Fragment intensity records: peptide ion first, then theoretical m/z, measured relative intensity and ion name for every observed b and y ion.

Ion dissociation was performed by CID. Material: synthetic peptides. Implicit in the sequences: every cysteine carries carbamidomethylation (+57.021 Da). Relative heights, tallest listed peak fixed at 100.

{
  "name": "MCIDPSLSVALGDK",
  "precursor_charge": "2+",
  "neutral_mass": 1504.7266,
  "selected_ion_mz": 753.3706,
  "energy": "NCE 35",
  "ms2": [[262.140, 1, "y(2)"], [292.078, 31, "b(2)"], [319.161, 8, "y(3)"], [345.195, 1, "y(7)^2+"], [405.162, 13, "b(3)"], [432.245, 5, "y(4)"], [503.282, 10, "y(5)"], [520.189, 35, "b(4)"], [551.293, 2, "y(11)^2+"], [602.351, 5, "y(6)"], [607.835, 2, "y(12)^2+"], [617.242, 9, "b(5)"], [687.850, 16, "y(13)^2+"], [689.383, 20, "y(7)"], [704.274, 7, "b(6)"], [802.467, 4, "y(8)"], [817.358, 6, "b(7)"], [889.499, 7, "y(9)"], [904.390, 3, "b(8)"], [986.552, 100, "y(10)"], [1003.459, 7, "b(9)"], [1074.496, 4, "b(10)"], [1101.579, 66, "y(11)"], [1187.580, 7, "b(11)"], [1214.663, 55, "y(12)"], [1244.601, 2, "b(12)"], [1359.628, 6, "b(13)"], [1374.693, 3, "y(13)"]]
}

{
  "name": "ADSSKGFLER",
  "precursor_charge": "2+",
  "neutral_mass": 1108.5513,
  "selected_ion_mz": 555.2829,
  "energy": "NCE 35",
  "ms2": [[175.119, 4, "y(1)"], [187.071, 2, "b(2)"], [245.119, 1, "b(5)^2+"], [274.103, 1, "b(3)"], [304.162, 3, "y(2)"], [311.171, 1, "y(5)^2+"], [347.164, 1, "b(7)^2+"], [361.135, 2, "b(4)"], [375.219, 7, "y(6)^2+"], [417.246, 6, "y(3)"], [418.735, 5, "y(7)^2+"], [462.251, 100, "y(8)^2+"], [468.227, 1, "b(9)^2+"], [489.230, 2, "b(5)"], [519.764, 12, "y(9)^2+"], [546.252, 38, "b(6)"], [564.314, 7, "y(4)"], [621.336, 58, "y(5)"], [693.320, 2, "b(7)"], [749.430, 12, "y(6)"], [806.404, 2, "b(8)"], [836.462, 5, "y(7)"], [923.495, 4, "y(8)"], [935.447, 5, "b(9)"], [1038.521, 1, "y(9)"]]
}

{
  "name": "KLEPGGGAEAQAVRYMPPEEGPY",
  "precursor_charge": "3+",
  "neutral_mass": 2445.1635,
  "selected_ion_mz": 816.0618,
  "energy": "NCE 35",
  "ms2": [[242.186, 1, "b(2)"], [263.155, 1, "b(5)^2+"], [279.134, 1, "y(2)"], [320.177, 1, "b(7)^2+"], [336.155, 3, "y(3)"], [371.229, 1, "b(3)"], [465.198, 1, "y(4)"], [468.282, 1, "b(4)"], [525.303, 1, "b(5)"], [555.283, 1, "b(12)^2+"], [582.325, 1, "b(6)"], [594.241, 1, "y(5)"], [604.817, 1, "b(13)^2+"], [639.346, 1, "b(7)"], [682.868, 2, "b(14)^2+"], [691.293, 3, "y(6)"], [704.832, 1, "y(12)^2+"], [710.383, 1, "b(8)"], [764.399, 4, "b(15)^2+"], [768.861, 1, "y(13)^2+"], [788.346, 56, "y(7)"], [804.380, 1, "y(14)^2+"], [829.920, 100, "b(16)^2+"], [839.426, 1, "b(9)"], [868.901, 1, "y(15)^2+"], [878.446, 8, "b(17)^2+"], [904.420, 1, "y(16)^2+"], [910.463, 1, "b(10)"], [919.387, 1, "y(8)"], [926.972, 1, "b(18)^2+"], [932.930, 1, "y(17)^2+"], [991.494, 7, "b(19)^2+"], [1038.478, 1, "y(20)^2+"], [1038.521, 1, "b(11)"], [1056.015, 21, "b(20)^2+"], [1082.450, 1, "y(9)"], [1109.559, 1, "b(12)"], [1133.052, 1, "b(22)^2+"], [1159.542, 1, "y(22)^2+"], [1208.627, 1, "b(13)"], [1337.620, 1, "y(11)"], [1364.728, 1, "b(14)"]]
}

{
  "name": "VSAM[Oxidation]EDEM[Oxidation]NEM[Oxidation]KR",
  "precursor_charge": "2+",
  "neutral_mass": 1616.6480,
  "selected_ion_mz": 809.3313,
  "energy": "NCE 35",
  "ms2": [[258.145, 2, "b(3)"], [303.214, 4, "y(2)"], [450.249, 9, "y(3)"], [485.210, 2, "y(7)^2+"], [534.223, 3, "b(5)"], [542.724, 2, "y(8)^2+"], [579.292, 8, "y(4)"], [607.245, 1, "y(9)^2+"], [649.250, 20, "b(6)"], [680.763, 20, "y(10)^2+"], [693.335, 4, "y(5)"], [716.281, 14, "y(11)^2+"], [759.797, 19, "y(12)^2+"], [778.292, 100, "b(7)"], [840.370, 5, "y(6)"], [925.328, 1, "b(8)"], [969.413, 15, "y(7)"], [1039.371, 12, "b(9)"], [1084.440, 17, "y(8)"], [1168.413, 3, "b(10)"], [1213.482, 7, "y(9)"], [1315.449, 11, "b(11)"], [1360.518, 6, "y(10)"], [1443.544, 4, "b(12)"]]
}

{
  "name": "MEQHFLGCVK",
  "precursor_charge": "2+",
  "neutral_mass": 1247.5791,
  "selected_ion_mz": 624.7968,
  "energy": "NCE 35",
  "ms2": [[246.181, 6, "y(2)"], [261.090, 11, "b(2)"], [337.142, 1, "b(5)^2+"], [362.197, 6, "y(6)^2+"], [389.149, 14, "b(3)"], [393.684, 1, "b(6)^2+"], [406.212, 10, "y(3)"], [422.195, 2, "b(7)^2+"], [430.726, 21, "y(7)^2+"], [463.233, 71, "y(4)"], [494.755, 25, "y(8)^2+"], [502.210, 3, "b(8)^2+"], [526.208, 27, "b(4)"], [551.744, 2, "b(9)^2+"], [559.277, 16, "y(9)^2+"], [576.317, 66, "y(5)"], [673.276, 36, "b(5)"], [723.386, 100, "y(6)"], [786.360, 40, "b(6)"], [843.382, 10, "b(7)"], [860.445, 100, "y(7)"], [988.503, 22, "y(8)"], [1003.412, 16, "b(8)"], [1102.481, 29, "b(9)"], [1117.546, 6, "y(9)"]]
}

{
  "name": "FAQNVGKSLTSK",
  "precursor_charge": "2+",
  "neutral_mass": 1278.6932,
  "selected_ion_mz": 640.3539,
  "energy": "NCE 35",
  "ms2": [[219.113, 5, "b(2)"], [234.145, 8, "y(2)"], [335.193, 12, "y(3)"], [347.171, 9, "b(3)"], [360.716, 4, "y(7)^2+"], [373.203, 1, "b(7)^2+"], [416.719, 1, "b(8)^2+"], [448.277, 6, "y(4)"], [461.214, 9, "b(4)"], [467.272, 3, "y(9)^2+"], [473.261, 1, "b(9)^2+"], [523.785, 1, "b(10)^2+"], [531.301, 27, "y(10)^2+"], [535.309, 29, "y(5)"], [560.283, 27, "b(5)"], [566.820, 21, "y(11)^2+"], [567.301, 8, "b(11)^2+"], [617.304, 4, "b(6)"], [663.404, 8, "y(6)"], [720.425, 100, "y(7)"], [745.399, 3, "b(7)"], [819.493, 21, "y(8)"], [832.431, 3, "b(8)"], [933.536, 42, "y(9)"], [945.515, 9, "b(9)"], [1046.563, 13, "b(10)"], [1061.595, 9, "y(10)"], [1132.632, 1, "y(11)"], [1133.595, 6, "b(11)"]]
}

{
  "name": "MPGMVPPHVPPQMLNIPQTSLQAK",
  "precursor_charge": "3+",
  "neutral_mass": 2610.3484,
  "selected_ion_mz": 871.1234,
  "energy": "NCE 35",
  "ms2": [[286.122, 5, "b(3)"], [324.190, 1, "y(6)^2+"], [346.208, 2, "y(3)"], [388.219, 1, "y(7)^2+"], [417.162, 2, "b(4)"], [424.201, 2, "b(8)^2+"], [436.745, 12, "y(8)^2+"], [459.293, 2, "y(4)"], [473.736, 2, "b(9)^2+"], [493.287, 2, "y(9)^2+"], [516.231, 22, "b(5)"], [522.262, 1, "b(10)^2+"], [546.325, 4, "y(5)"], [550.309, 1, "y(10)^2+"], [606.851, 1, "y(11)^2+"], [613.284, 3, "b(6)"], [634.818, 5, "b(12)^2+"], [647.372, 8, "y(6)"], [672.371, 1, "y(12)^2+"], [700.338, 9, "b(13)^2+"], [710.336, 1, "b(7)"], [736.401, 1, "y(13)^2+"], [756.880, 13, "b(14)^2+"], [775.431, 3, "y(7)"], [784.927, 2, "y(14)^2+"], [813.901, 44, "b(15)^2+"], [833.453, 100, "y(15)^2+"], [847.395, 8, "b(8)"], [882.987, 3, "y(16)^2+"], [918.970, 3, "b(17)^2+"], [946.464, 47, "b(9)"], [951.517, 6, "y(17)^2+"], [985.568, 9, "y(9)"], [1000.043, 3, "y(18)^2+"], [1043.516, 1, "b(10)"], [1048.570, 94, "y(19)^2+"], [1098.104, 21, "y(20)^2+"], [1099.611, 26, "y(10)"], [1140.569, 1, "b(11)"], [1163.624, 2, "y(21)^2+"], [1197.610, 2, "b(22)^2+"], [1212.695, 5, "y(11)"], [1268.628, 2, "b(12)"], [1343.735, 3, "y(12)"], [1399.668, 1, "b(13)"], [1471.794, 1, "y(13)"], [1512.752, 2, "b(14)"], [1568.846, 1, "y(14)"], [1626.795, 1, "b(15)"], [1665.899, 2, "y(15)"], [1739.879, 5, "b(16)"], [1764.968, 1, "y(16)"]]
}

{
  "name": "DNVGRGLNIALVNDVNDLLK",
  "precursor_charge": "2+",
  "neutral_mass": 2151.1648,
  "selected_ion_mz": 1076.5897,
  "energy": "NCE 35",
  "ms2": [[329.146, 6, "b(3)"], [373.281, 13, "y(3)"], [386.167, 1, "b(4)"], [488.308, 8, "y(4)"], [505.773, 3, "b(10)^2+"], [542.268, 10, "b(5)"], [562.315, 3, "b(11)^2+"], [599.290, 3, "b(6)"], [602.351, 12, "y(5)"], [607.343, 1, "y(11)^2+"], [611.849, 4, "b(12)^2+"], [701.419, 48, "y(6)"], [712.374, 13, "b(7)"], [726.384, 7, "b(14)^2+"], [775.918, 4, "b(15)^2+"], [777.448, 1, "y(14)^2+"], [816.446, 13, "y(7)"], [826.417, 20, "b(8)"], [832.939, 5, "b(16)^2+"], [884.010, 6, "y(16)^2+"], [890.453, 10, "b(17)^2+"], [912.521, 23, "y(17)^2+"], [930.489, 45, "y(8)"], [939.501, 47, "b(9)"], [946.995, 6, "b(18)^2+"], [962.055, 6, "y(18)^2+"], [1010.538, 90, "b(10)"], [1029.557, 34, "y(9)"], [1123.622, 77, "b(11)"], [1142.642, 24, "y(10)"], [1213.679, 31, "y(11)"], [1222.690, 100, "b(12)"], [1326.763, 10, "y(12)"], [1336.733, 38, "b(13)"], [1440.806, 10, "y(13)"], [1451.760, 90, "b(14)"], [1550.828, 25, "b(15)"], [1553.890, 2, "y(14)"], [1610.911, 10, "y(15)"], [1664.871, 15, "b(16)"], [1767.012, 1, "y(16)"], [1779.898, 41, "b(17)"], [1824.034, 1, "y(17)"], [1892.982, 16, "b(18)"], [1923.102, 1, "y(18)"]]
}

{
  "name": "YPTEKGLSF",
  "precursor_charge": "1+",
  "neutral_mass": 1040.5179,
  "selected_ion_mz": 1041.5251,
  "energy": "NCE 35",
  "ms2": [[362.171, 4, "b(3)"], [366.202, 1, "y(3)"], [423.224, 1, "y(4)"], [491.214, 14, "b(4)"], [551.319, 24, "y(5)"], [619.309, 46, "b(5)"], [676.330, 16, "b(6)"], [680.361, 14, "y(6)"], [781.409, 16, "y(7)"], [789.414, 100, "b(7)"], [876.446, 81, "b(8)"], [878.462, 10, "y(8)"]]
}